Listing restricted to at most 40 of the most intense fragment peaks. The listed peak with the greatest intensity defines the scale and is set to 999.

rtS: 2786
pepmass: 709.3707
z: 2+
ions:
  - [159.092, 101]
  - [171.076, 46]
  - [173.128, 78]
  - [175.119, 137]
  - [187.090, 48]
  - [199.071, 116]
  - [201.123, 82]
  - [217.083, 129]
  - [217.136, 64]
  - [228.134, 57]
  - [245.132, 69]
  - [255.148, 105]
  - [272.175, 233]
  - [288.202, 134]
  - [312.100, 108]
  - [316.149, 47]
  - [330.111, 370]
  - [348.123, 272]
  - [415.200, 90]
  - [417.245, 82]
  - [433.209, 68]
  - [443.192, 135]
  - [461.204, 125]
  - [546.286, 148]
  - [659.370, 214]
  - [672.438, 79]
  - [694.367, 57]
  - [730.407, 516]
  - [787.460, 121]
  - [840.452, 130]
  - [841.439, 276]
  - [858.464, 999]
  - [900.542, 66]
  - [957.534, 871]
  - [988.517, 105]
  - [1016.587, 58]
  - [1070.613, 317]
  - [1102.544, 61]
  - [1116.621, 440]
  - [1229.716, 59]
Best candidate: ESMLVQALEELR
P(correct): 0.99
Close rivals: n/a
Modified residues: none; Formula: C60H104N16O21S; Theoretical neutral mass: 1416.7283 Da; Precursor mass error: -1.0 ppm; Matched intensity: 72%; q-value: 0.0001
Fragment assignments: 175.119 = y1; 199.071 = b2-H2O; 217.083 = b2; 217.136 = internal ML-CO; 228.134 = internal VQ; 245.132 = internal ML; 288.202 = y2; 330.111 = b3-H2O; 348.123 = b3; 417.245 = y3; 433.209 = a4; 443.192 = b4-H2O; 461.204 = b4; 546.286 = y4; 659.370 = y5; 730.407 = y6; 840.452 = y7-H2O; 841.439 = y7-NH3; 858.464 = y7; 957.534 = y8; 1070.613 = y9

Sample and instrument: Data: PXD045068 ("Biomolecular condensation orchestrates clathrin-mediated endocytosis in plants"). The sample was sourced from Arabidopsis thaliana. Sample conditions: strain: PSB-D; material: cell suspension culture. Digestion protease: trypsin. Spectra were acquired on Q Exactive.